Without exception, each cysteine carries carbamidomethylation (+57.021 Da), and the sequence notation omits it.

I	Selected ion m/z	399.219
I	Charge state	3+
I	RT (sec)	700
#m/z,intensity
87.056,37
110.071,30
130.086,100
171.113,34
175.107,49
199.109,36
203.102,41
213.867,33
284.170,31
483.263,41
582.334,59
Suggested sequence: TTNPTVVAQHK (confidence 0.90)
Bonds covered: 4 of 10
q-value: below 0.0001
Neutral mass: 1194.635 Da
Residues whose order the peaks leave open: N3-V6, A8-Q9, H10-K11
Peak identities: 284.170: y2+, 483.263: y4+, 582.334: y5+, 203.102: b2+, 130.086: y1-NH3+, 175.107: a2+, 171.113: int. VA, 199.109: int. PT, 87.056: immonium N, 110.071: immonium H

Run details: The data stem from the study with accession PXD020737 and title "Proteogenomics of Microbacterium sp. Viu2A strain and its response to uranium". In terms of species, the sample is from Microbacterium sp. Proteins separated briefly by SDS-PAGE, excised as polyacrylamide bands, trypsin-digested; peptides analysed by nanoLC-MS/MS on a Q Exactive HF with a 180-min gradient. Experimental condition: strain: Viu2A. Digestion was done with trypsin. Acquisition was done on Q Exactive HF.